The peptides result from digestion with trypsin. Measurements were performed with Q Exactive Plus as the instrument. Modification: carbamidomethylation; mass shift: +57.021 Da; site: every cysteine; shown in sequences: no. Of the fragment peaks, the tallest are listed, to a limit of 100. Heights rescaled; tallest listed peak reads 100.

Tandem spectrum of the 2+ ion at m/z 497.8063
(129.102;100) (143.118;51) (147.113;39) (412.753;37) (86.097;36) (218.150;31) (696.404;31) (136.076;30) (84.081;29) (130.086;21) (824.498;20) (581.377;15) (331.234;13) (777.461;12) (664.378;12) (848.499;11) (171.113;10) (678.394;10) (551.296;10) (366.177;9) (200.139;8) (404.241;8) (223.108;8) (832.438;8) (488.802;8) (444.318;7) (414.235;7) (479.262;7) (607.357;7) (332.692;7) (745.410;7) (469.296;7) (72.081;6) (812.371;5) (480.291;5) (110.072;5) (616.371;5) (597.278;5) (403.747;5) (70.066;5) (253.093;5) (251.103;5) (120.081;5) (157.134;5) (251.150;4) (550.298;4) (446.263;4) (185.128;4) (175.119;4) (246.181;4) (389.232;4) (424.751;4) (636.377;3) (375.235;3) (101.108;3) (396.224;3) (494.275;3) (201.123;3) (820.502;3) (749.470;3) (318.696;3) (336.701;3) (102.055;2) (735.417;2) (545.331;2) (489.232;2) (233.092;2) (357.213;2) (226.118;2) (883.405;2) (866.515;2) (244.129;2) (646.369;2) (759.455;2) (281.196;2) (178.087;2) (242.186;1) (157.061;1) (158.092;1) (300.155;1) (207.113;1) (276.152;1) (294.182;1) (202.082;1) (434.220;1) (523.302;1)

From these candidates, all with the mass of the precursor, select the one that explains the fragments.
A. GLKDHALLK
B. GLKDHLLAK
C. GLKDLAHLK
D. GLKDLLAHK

Chosen: B (GLKDHLLAK).

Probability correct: 99%
Peaks accounted for: 147.11 [y1]; 218.15 [y2]; 331.23 [y3]; 444.32 [y4]; 581.38 [y5]; 696.40 [y6]; 824.50 [y7]; 412.75 [y7++]; 469.30 [y8++]; 171.11 [b2]; 414.24 [b4]; 551.30 [b5]; 276.15 [b5++]; 664.38 [b6]; 332.69 [b6++]; 777.46 [b7]; 389.23 [b7++]; 848.50 [b8]; 424.75 [b8++]; 129.10 [y1-H2O]; 130.09 [y1-NH3]; 200.14 [y2-H2O]; 201.12 [y2-NH3]; 678.39 [y6-H2O]; 403.75 [y7-H2O++]; 404.24 [y7-NH3++]; 281.20 [b3-H2O]; 396.22 [b4-H2O]; 646.37 [b6-H2O]; 759.46 [b7-H2O]; 143.12 [a2]; 523.30 [a5]; 749.47 [a7]; 820.50 [a8]; 488.80 [precursor-H2O++]; 157.13 [int. LA-CO]; 185.13 [int. LA]; 242.19 [int. LK]; 244.13 [int. KD]; 251.15 [int. HL]; 253.09 [int. DH]; 357.21 [int. LKD]; 366.18 [int. DHL]; 479.26 [int. DHLL]; 494.28 [int. LKDH]; 84.08 [imm. K-NH3]; 86.10 [imm. L/I]; 101.11 [imm. K]; 110.07 [imm. H]